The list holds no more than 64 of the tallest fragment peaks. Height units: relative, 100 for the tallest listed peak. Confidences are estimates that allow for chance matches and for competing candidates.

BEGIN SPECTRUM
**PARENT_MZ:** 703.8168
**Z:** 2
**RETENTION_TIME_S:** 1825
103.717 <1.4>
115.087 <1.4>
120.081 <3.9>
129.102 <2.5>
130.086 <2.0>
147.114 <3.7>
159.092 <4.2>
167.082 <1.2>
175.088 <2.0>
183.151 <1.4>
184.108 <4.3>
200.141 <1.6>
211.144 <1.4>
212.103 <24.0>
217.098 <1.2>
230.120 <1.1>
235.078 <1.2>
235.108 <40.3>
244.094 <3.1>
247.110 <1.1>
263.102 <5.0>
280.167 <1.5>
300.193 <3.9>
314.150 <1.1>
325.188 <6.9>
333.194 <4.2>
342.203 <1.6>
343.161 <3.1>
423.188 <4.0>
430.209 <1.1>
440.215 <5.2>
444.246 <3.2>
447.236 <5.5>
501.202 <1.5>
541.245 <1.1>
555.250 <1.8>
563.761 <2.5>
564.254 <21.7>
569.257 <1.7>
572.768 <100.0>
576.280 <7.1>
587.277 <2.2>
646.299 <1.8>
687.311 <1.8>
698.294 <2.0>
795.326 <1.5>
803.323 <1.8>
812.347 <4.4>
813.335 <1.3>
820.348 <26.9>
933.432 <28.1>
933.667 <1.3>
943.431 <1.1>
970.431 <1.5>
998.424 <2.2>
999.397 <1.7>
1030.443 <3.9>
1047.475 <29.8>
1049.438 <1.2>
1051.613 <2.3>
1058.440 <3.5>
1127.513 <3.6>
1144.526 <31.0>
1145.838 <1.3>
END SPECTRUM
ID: DFPNLDEENWK
Match confidence: secure, 99%
Other contenders: none in contention
Modified residues: none
Monoisotopic mass: 1405.6150 Da
Intensity explained: 87%
Bonds covered: 9 of 10
Protein match: Adenylylsulfate reductase subunit A (SAMN02745219_03058, A0A1M6L506)
Position in protein: 591-601
Specificity: one end was not made by the enzyme
Explained peaks: 120.081 (F immonium), 129.102 (y_1-H2O), 130.086 (y_1-NH3), 147.114 (y_1), 159.092 (W immonium), 184.108 (internal-PN-CO), 212.103 (internal-PN), 235.108 (a_2), 244.094 (internal-EN), 263.102 (b_2), 325.188 (internal-PNL), 333.194 (y_2), 343.161 (internal-NLD), 430.209 (y_3-NH3), 440.215 (internal-PNLD), 447.236 (y_3), 563.761 (y_9-H2O++), 564.254 (y_9-NH3++), 569.257 (internal-PNLDE), 572.768 (y_9++), 576.280 (y_4), 587.277 (b_5), 646.299 (y_10++), 687.311 (y_5-H2O), 803.323 (y_6-NH3), 813.335 (b_7-H2O), 820.348 (y_6), 933.432 (y_7), 1030.443 (y_8-NH3), 1047.475 (y_8), 1127.513 (y_9-NH3), 1144.526 (y_9)

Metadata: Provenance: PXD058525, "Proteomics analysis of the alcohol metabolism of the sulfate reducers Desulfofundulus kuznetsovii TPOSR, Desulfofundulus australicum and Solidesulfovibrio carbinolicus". Conditions of this sample: organism: Desulfofundulus kuznetsovii; strain: TPOSR; material: cells; genotype: wild type; treatment: electron donor: butanol; dose: 5 mM; medium: sulfate basal medium with cobalt and vitamin B12; time: mid-exponential phase; setting: 55 °C. Protease for the digest: trypsin. Instrument: Orbitrap Exploris 480; fragmentation: HCD.